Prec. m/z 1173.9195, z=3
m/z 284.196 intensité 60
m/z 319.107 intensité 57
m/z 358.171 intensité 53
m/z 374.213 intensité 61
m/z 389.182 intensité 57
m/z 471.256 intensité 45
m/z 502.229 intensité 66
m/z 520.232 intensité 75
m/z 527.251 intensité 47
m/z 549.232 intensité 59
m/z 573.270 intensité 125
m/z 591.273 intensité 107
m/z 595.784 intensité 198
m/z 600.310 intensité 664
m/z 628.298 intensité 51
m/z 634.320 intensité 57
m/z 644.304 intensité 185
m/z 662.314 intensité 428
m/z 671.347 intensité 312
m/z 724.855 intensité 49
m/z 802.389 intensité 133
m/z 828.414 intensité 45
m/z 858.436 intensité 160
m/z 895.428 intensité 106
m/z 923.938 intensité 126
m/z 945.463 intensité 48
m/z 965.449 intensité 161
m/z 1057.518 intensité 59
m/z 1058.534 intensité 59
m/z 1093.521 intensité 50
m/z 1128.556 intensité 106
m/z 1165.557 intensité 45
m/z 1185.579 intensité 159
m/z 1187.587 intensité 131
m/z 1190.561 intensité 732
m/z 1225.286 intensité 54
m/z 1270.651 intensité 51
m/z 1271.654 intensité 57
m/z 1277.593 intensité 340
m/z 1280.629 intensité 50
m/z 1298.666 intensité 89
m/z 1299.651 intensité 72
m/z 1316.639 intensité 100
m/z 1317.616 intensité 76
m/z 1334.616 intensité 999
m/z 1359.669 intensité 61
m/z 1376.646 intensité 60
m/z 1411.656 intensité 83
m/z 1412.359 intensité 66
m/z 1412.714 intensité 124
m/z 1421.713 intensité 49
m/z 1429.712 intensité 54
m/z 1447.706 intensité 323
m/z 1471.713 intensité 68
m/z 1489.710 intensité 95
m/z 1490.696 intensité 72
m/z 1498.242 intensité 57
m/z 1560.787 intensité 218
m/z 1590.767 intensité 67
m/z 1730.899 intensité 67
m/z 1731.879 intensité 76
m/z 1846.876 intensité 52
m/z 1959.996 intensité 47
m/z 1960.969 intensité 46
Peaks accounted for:
- 284.196: internal-GII
- 358.171: internal-TQAG
- 374.213: y3
- 389.182: internal-PQY
- 502.229: b5-18
- 520.232: b5
- 573.270: b6-18
- 591.273: b6
- 595.784: y10^2
- 600.310: y5
- 634.320: a7
- 644.304: b7-18
- 662.314: b7
- 671.347: y6
- 802.389: y7
- 858.436: b9
- 945.463: b10
- 965.449: y8
- 1093.521: y9
- 1190.561: y10
- 1277.593: y11
- 1334.616: y12
- 1376.646: b14
- 1429.712: y27^2
- 1447.706: y13
- 1471.713: b15-18
- 1489.710: b15
- 1560.787: y14
- 1590.767: b16
- 1730.899: y16
- 1846.876: b19
- 1959.996: b20
Putative peptide: SFIGDAAPVSQDTSITQAGIILGSPQYMAPEQAR
ID confidence: firm
Modifications: none
Precursor error: +0.4 ppm
Bonds covered: 21 of 33
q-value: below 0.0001
Source protein: non-specific serine/threonine protein kinase (HNV28_35600, A0A7Y4MUV7)
Protein positions: 182-215
Precursor neutral mass: 3518.737 Da
Order not fixed by the main ion series: S1-D5, P8-V9, Q11-S14, Q17-A18, P30-E31, Q32-R34

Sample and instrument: The origin of the sample is Myxococcus xanthus. Sample conditions: material: cells; treatment: biotin 100 µM and cephalexin 35 µg/ml; time: 4 h; medium: 1% CTT liquid medium; extract: streptavidin enrichment of biotinylated proteins, on-bead tryptic digest. The protease here was trypsin. Instrument: Orbitrap Exploris 480; fragmentation: HCD.